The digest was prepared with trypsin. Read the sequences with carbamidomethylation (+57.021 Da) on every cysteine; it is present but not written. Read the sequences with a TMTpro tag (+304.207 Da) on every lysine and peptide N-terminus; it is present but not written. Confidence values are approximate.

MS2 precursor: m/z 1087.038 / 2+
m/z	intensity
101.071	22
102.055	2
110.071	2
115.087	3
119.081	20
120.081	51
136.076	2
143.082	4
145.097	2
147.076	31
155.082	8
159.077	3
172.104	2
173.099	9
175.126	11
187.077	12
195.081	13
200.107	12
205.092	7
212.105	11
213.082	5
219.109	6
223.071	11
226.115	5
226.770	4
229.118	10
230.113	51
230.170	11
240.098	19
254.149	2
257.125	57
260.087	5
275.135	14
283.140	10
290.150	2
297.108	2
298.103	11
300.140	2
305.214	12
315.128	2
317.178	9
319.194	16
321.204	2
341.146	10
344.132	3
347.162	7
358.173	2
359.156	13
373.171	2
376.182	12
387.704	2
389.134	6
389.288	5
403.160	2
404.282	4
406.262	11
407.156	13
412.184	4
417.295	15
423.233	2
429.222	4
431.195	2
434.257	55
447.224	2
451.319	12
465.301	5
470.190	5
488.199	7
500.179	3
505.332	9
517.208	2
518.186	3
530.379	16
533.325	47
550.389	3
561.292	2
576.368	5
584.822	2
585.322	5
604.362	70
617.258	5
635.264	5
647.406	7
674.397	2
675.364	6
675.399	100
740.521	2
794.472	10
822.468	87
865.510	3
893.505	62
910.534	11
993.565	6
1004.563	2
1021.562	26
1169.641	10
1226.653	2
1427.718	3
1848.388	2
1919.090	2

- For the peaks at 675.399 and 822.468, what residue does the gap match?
  Observed 147.069, residue mass 147.068, matched to phenylalanine (F).

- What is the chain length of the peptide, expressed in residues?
  The peptide is 18 residues long.

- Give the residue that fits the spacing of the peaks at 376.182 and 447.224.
  The residue mass of alanine (A) is 71.037, which matches the gap of 71.042.

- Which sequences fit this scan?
  EVAAFAQFGSDLDAATQQ (confidence 99%)

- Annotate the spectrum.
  [(101.071, "imm(Q)"), (102.055, "imm(E)"), (115.087, "int(AA-CO)"), (120.081, "imm(F)"), (143.082, "int(AA)"), (147.076, "y1"), (212.105, "int(TQ-H2O)"), (229.118, "int(DL)"), (230.113, "int(TQ)"), (257.125, "y2-H2O"), (260.087, "int(GSD)"), (275.135, "y2"), (290.150, "int(AAF)"), (305.214, "whole tag"), (358.173, "y3-H2O"), (359.156, "y3-NH3"), (373.171, "int(GSDL)"), (376.182, "y3"), (406.262, "a1"), (407.156, "int(FGSD)"), (434.257, "b1"), (447.224, "y4"), (505.332, "a2"), (533.325, "b2"), (576.368, "a3"), (604.362, "b3"), (647.406, "a4"), (675.399, "b4"), (794.472, "a5"), (822.468, "b5"), (865.510, "a6"), (893.505, "b6"), (993.565, "a7"), (1021.562, "b7"), (1427.718, "b11")]

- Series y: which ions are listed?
  y1, y2, y3 and y4.